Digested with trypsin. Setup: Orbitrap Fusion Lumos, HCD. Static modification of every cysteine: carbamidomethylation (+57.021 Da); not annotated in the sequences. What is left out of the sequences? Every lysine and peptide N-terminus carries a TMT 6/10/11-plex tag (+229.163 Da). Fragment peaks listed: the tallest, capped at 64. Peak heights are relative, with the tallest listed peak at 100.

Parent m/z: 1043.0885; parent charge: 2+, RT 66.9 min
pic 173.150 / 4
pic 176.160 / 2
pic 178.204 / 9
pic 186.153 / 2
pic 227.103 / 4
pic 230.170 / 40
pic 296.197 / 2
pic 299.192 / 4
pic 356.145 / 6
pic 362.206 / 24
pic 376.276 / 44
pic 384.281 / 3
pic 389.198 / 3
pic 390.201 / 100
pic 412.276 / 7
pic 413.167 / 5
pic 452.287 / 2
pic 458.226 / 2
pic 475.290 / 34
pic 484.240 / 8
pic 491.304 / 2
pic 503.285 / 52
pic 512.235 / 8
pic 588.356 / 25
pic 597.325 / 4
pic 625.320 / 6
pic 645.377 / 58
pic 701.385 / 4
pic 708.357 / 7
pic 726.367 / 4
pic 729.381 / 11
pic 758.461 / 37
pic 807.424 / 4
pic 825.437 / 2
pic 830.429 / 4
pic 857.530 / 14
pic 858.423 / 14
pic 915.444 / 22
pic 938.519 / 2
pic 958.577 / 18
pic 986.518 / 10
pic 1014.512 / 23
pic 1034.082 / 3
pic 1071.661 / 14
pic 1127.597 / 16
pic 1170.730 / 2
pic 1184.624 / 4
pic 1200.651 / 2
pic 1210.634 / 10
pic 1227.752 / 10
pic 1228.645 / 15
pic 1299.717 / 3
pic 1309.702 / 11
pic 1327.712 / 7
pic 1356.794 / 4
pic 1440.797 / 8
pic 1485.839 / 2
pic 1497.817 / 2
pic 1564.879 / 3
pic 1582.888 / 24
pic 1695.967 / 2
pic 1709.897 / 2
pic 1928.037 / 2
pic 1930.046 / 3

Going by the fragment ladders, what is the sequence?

The precursor ion at m/z 1043.0885 carries charge 2+, so its neutral mass is 2084.162 Da.

For the y series, read from the C-terminus and start from water plus a proton (19.018):
y1 376.276: +357.258 = K(+229.16)
y2 491.304: +115.028 = D
y3 588.356: +97.052 = P
y4 645.377: +57.021 = G
y5 758.461: +113.084 = L/I
y6 857.530: +99.069 = V
y7 958.577: +101.047 = T
y8 1071.661: +113.084 = L/I
y9 1170.730: +99.069 = V
y10 1227.752: +57.022 = G
y11 1356.794: +129.042 = E
y12 1485.839: +129.045 = E
y13 1582.888: +97.049 = P
y14 1695.967: +113.079 = L/I
Spacing between the final y ion and MH+: 389.20 = C(+57.02) with the terminal +229.16

b ions, from the N-terminus, starting at a proton (1.007):
b1 390.201: +389.194 = C(+57.02) with the terminal +229.16
b2 503.285: +113.084 = L/I
b4 729.381: +226.096 = tentatively E + P, order unknown
b5 858.423: +129.042 = E
b6 915.444: +57.021 = G
b7 1014.512: +99.068 = V
b8 1127.597: +113.085 = L/I
b9 1228.645: +101.048 = T
b10 1327.712: +99.067 = V
b11 1440.797: +113.085 = L/I
b12 1497.817: +57.020 = G
b14 1709.897: +212.080 = tentatively D + P, order unknown
(MH+ - H2O) less the final b ion: 357.26 = K(+229.16)

It matches CIPEEGVLTVLGPDK, which is 2084.159 Da by calculation. Telling L from I takes more than these masses.

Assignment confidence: 0.99
Fragment ions:
- y1, 376.28
- y2, 491.30
- y3, 588.36
- y4, 645.38
- y5, 758.46
- y6, 857.53
- y7, 958.58
- y8, 1071.66
- y9, 1170.73
- y10, 1227.75
- y11, 1356.79
- y12, 1485.84
- y13, 1582.89
- y14, 1695.97
- b1, 390.20
- b2, 503.29
- b4, 729.38
- b5, 858.42
- b6, 915.44
- b7, 1014.51
- b8, 1127.60
- b9, 1228.65
- b10, 1327.71
- b11, 1440.80
- b12, 1497.82
- b14, 1709.90
- y13-H2O, 1564.88
- b9-H2O, 1210.63
- b10-H2O, 1309.70
- a1, 362.21
- a2, 475.29
- a4, 701.39
- a5, 830.43
- a7, 986.52
- a9, 1200.65
- a10, 1299.72
- precursor-H2O²⁺, 1034.08
- PE internal, 227.10
- PEE internal, 356.15
- PEEG internal, 413.17
- PEEGV internal, 512.24
- PEEGVL internal, 625.32
- tag ion, 230.17